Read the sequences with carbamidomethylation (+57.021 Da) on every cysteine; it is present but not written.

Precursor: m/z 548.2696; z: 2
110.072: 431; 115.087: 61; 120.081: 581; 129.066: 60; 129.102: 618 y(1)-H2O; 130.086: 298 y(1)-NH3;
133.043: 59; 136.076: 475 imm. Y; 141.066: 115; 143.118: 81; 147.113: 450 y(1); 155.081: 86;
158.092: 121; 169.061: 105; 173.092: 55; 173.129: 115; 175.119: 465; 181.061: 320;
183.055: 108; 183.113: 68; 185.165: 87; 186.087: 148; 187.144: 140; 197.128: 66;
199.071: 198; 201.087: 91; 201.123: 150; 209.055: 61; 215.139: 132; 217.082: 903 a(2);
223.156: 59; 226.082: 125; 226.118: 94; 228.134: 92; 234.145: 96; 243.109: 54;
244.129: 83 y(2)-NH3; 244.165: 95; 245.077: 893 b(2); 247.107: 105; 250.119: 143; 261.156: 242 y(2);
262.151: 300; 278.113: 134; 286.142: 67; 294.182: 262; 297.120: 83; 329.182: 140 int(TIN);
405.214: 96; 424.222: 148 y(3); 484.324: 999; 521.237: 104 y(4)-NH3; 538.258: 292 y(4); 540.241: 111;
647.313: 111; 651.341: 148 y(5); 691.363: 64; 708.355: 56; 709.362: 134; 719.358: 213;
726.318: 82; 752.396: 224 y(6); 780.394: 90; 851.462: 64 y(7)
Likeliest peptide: DEVTINYNK
Estimated probability: 99%
Mods: none
Intensity explained: 40%
Backbone bonds with an ion: 7 of 8
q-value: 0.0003
Measured neutral mass: 1094.525 Da

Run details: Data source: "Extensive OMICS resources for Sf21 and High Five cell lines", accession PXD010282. Species listed for the study: Spodoptera frugiperda and Trichoplusia ni. Conditions of this sample: strain: Sf21; material: cells; extract: tryptic peptides, high pH reversed-phase prefractionated; method: MaxQuant Andromeda peak list, HCD FTMS. The protein sample was treated with trypsin for digestion. Fragments with a clear isotope pattern were recalculated as singly charged ions.